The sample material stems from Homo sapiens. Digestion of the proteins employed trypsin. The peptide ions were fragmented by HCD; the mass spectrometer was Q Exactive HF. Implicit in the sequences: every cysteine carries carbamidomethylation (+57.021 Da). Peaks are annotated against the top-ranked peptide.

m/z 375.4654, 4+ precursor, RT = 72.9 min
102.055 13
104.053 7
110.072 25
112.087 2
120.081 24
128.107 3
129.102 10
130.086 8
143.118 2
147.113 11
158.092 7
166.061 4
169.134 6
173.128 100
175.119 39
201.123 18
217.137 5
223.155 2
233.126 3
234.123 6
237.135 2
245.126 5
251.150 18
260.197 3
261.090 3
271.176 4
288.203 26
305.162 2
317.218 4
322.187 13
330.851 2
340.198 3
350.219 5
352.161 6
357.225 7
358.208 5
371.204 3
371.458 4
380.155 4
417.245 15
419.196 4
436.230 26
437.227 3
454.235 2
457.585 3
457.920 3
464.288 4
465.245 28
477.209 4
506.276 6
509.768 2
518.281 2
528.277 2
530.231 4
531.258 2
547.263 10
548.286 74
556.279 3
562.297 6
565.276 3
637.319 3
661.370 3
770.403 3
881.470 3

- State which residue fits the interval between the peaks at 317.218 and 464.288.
  Subtraction gives 147.070, which matches the residue mass of phenylalanine (F) (147.068).

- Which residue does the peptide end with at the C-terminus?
  K, lysine.

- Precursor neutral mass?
  With 1.00728 as the proton mass, (m/z − 1.00728) × 4 = 1497.832 Da.

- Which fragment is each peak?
  m/z 147.11: y1 +K
m/z 260.20: y2 +I
m/z 317.22: y3 +G
m/z 464.29: y4 +F
m/z 457.59: y11+++
m/z 518.28: b8++
m/z 129.10: y1-H2O
m/z 130.09: y1-NH3
m/z 881.47: b7-NH3
m/z 509.77: b8-NH3++
m/z 371.20: precursor-NH3++++
m/z 102.06: imm. E
m/z 110.07: imm. H
m/z 112.09: imm. R-NH3
m/z 120.08: imm. F
m/z 371.46: precursor-NH3++++ M+1
m/z 457.92: y11+++ M+1

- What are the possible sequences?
  KIREEIEHFGIK (0.99)
Another precursor seems to contribute: LHVDPENFR/3 at m/z 376.19, with y1 175.12, b2 251.15, y2 322.19, b3 350.22, y3 436.23, b4 465.25, b5 562.30, y4 565.28